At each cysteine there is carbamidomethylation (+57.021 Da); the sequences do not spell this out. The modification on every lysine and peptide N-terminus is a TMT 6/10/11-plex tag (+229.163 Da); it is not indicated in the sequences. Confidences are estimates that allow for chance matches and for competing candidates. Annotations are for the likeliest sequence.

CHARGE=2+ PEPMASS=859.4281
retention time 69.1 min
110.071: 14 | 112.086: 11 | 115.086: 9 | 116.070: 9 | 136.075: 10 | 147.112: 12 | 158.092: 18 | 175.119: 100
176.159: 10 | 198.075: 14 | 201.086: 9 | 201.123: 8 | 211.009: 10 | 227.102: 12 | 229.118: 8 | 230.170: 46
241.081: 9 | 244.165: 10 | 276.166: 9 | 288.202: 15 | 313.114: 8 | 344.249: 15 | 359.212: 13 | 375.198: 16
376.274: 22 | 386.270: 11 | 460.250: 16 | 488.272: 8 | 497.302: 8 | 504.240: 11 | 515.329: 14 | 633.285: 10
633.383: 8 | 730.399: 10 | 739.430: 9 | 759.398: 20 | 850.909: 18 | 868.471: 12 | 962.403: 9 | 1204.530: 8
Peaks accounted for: 175.12 (y(1)), 375.20 (y(3)), 504.24 (y(4)), 633.29 (y(5)), 962.40 (y(8)), 1204.53 (y(10)), 386.27 (b(1)), 158.09 (y(1)-17), 497.30 (b(2)-17), 739.43 (b(4)-17), 868.47 (b(5)-17), 850.91 (prec-17^2), 112.09 (R-17 immonium), 230.17 (tag ion)
Peptide: RQLEEAEEEAQ(+0.98)R
Posterior probability: 98%
PTMs: deamidation on Q11
Monoisotopic mass: 1716.8481 Da
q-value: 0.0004
Organism: Homo sapiens
Measured neutral mass: 1716.842 Da

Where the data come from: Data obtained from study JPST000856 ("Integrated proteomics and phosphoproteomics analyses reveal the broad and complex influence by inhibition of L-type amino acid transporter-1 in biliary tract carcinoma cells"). Biological source: Homo sapiens. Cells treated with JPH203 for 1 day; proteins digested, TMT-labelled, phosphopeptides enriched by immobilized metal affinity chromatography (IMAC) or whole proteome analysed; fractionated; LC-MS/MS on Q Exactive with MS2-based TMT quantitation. Sample conditions: strain: KKU-100; material: biliary tract cancer cells; extract: whole proteome. Protease used: trypsin. MS used: Q Exactive.